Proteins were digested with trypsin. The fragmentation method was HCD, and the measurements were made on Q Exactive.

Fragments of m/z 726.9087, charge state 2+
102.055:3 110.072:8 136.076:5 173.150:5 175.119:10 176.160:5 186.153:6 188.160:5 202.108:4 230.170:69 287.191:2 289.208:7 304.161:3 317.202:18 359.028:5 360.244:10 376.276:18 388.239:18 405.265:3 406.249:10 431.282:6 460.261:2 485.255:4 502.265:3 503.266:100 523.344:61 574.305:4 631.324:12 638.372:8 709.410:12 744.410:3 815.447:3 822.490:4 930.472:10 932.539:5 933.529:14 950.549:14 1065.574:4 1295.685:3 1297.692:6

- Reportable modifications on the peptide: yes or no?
  Reportable modification: yes; a TMT 6/10/11-plex tag on the N-terminus and a TMT 6/10/11-plex tag on K9.

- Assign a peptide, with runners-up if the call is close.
  1. (+229.16)-SADQIADFK(+229.16): 0.99

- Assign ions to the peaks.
  y1 = 376.28, y2 = 523.34, y3 = 638.37, y4 = 709.41, y5 = 822.49, y6 = 950.55, y7 = 1065.57, b1 = 317.20, b2 = 388.24, b3 = 503.27, b4 = 631.32, b5 = 744.41, b6 = 815.45, b7 = 930.47, y6-18 = 932.54, y6-17 = 933.53, b3-18 = 485.26, a1 = 289.21, a2 = 360.24, tag ion = 230.17

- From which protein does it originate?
  Isoform MLC3 of Myosin light chain 1/3, skeletal muscle isoform (Myl1, P05977-2), residues 4 to 12; the same sequence is also encoded elsewhere (other genes: 2).